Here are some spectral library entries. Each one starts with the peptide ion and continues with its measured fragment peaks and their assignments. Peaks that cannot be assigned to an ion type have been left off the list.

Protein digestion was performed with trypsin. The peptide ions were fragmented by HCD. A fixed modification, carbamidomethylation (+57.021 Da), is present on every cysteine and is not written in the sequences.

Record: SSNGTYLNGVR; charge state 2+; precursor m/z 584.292
721.396,100.0 (y6)
558.334,88.8 (y5)
879.466,83.9 (y8)
445.248,68.3 (y4)
993.515,41.6 (y9)
822.444,32.5 (y7)
175.118,26.3 (y1)
147.076,25.8 (a2)
175.071,24.2 (b2)
975.498,10.4 (y9-H2O)
977.482,10.0 (y9-NH3 iso1)
861.455,8.9 (y8-H2O)
976.482,8.8 (y9-NH3)
488.252,8.3 (y9-H2O^2)
331.207,8.0 (y3)
172.072,7.5 (int NG)
How sure: confident, 99%

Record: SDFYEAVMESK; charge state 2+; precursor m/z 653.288
793.375,100.0 (y7)
664.334,72.7 (y6)
956.437,67.3 (y8)
494.228,66.7 (y4)
234.145,59.1 (y2)
350.134,48.5 (b3)
203.066,35.7 (b2)
593.296,33.7 (y5)
345.177,29.1 (y3-H2O)
363.187,25.4 (y3)
300.155,22.0 (int EAV)
175.072,21.9 (a2)
147.113,21.4 (y1)
364.149,19.0 (int YEA)
775.357,18.4 (y7-H2O)
1103.514,16.7 (y9)
293.113,16.7 (int YE)
261.090,12.8 (int ME)
How sure: confident, 99%

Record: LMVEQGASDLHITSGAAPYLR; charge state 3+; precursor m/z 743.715
935.491,100.0 (y9)
217.137,68.1 (a2)
245.132,65.7 (b2)
1048.578,48.7 (y10)
834.446,27.4 (y8)
1185.634,27.1 (y11)
870.441,25.0 (y17-NH3^2)
548.320,24.5 (y4)
814.920,22.1 (y16^2)
993.010,19.3 (y19^2)
747.416,19.0 (y7)
943.474,18.3 (y18^2)
934.465,15.0 (y18-H2O^2)
229.118,14.3 (int VE)
251.150,13.4 (int LH)
175.119,12.7 (y1)
619.356,11.9 (y5)
201.123,11.4 (int VE-CO)
344.200,11.2 (b3)
593.324,10.3 (y11^2)
531.291,9.2 (y4-NH3)
869.951,9.1 (y17-H2O^2)
How sure: confident, 99%

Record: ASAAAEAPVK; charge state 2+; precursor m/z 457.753
343.232,100.0 (y3)
614.351,77.5 (y6)
685.388,68.6 (y7)
147.112,63.0 (y1)
212.102,30.2 (b3-H2O)
414.270,24.9 (y4)
159.076,24.8 (b2)
756.425,24.7 (y8)
197.128,19.3 (int PV)
141.066,17.4 (b2-H2O)
543.312,15.5 (y5)
How sure: confident, 99%